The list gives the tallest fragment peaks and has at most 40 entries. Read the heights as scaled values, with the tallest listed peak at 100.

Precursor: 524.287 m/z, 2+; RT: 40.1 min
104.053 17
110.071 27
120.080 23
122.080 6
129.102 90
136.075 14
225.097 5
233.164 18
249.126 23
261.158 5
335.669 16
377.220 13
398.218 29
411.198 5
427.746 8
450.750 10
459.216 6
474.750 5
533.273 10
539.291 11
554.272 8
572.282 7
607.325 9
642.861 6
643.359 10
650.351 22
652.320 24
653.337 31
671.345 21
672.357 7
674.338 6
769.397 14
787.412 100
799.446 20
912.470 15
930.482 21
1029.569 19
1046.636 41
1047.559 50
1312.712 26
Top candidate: FLHSSVKMV (prob. 99%)
Mods: none
Formula: C48H78N12O12S
Theoretical neutral mass: 1046.5583 Da
Share of listed intensity explained: 61%
Order not shown by the fragments: none
Interpreted peaks:
104.053  imm. M
110.071  imm. H
120.080  imm. F
225.097  HS internal
233.164  a2
249.126  y2
261.158  b2
377.220  y3
398.218  b3
411.198  HSSV internal
450.750  y8^2
554.272  b5-H2O
572.282  b5
650.351  y6
653.337  b6-H2O
671.345  b6
769.397  y7-H2O
787.412  y7
799.446  b7
912.470  b8-H2O
930.482  b8
1047.559  parent

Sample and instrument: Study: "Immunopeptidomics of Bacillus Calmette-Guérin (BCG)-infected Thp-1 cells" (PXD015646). Sample conditions: organism: Homo sapiens infected with Mycobacterium bovis BCG; strain: THP-1; material: macrophage-like cells (PMA-differentiated); treatment: infection with BCG-GFP; extract: HLA class I-bound peptides (W6/32 immunoprecipitation); fraction: pooled odd HPLC fractions. The peptides under study were measured in the absence of a protease digestion step. Instrument | Orbitrap Fusion Lumos.